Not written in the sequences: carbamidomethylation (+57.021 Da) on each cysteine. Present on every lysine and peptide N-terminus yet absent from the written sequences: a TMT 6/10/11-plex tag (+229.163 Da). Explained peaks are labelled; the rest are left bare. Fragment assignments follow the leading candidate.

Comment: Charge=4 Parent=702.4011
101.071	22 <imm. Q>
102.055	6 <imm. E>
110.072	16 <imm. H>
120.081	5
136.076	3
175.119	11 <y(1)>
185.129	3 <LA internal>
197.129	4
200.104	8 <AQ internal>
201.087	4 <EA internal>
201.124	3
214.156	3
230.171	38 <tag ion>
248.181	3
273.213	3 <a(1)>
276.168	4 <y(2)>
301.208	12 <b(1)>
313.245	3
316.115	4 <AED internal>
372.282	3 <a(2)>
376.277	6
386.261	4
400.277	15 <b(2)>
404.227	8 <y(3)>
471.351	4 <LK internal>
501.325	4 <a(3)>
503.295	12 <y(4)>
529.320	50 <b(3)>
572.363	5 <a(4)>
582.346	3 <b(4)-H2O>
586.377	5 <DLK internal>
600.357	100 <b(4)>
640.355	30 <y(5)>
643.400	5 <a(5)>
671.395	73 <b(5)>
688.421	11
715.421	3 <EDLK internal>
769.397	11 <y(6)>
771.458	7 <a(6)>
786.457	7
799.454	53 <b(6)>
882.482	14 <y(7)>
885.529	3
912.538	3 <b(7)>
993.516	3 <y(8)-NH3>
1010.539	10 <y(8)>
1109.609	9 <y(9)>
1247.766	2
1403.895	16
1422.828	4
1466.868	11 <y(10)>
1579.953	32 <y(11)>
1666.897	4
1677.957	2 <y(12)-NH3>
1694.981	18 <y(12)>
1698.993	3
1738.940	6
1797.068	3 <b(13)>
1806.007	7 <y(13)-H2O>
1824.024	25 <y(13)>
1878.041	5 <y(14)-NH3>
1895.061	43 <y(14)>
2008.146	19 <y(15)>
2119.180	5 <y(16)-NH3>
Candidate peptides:
#1 AVEAAQLAEDLKVQLEHVQTR | 99%
Modified residues: only the fixed ones | Monoisotopic mass: 2805.5754 Da | Error: -0.1 ppm | Share of listed intensity explained: 89% | Observed mass: 2805.575 Da | Residues the ladder does not order: none

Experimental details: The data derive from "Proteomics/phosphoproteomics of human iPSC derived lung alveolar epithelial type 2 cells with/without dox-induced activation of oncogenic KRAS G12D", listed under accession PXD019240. Origin (species): Homo sapiens. Protein digestion was performed with trypsin. Instrument | Q Exactive HF-X. Fragments with a clear isotope pattern were recalculated as singly charged ions.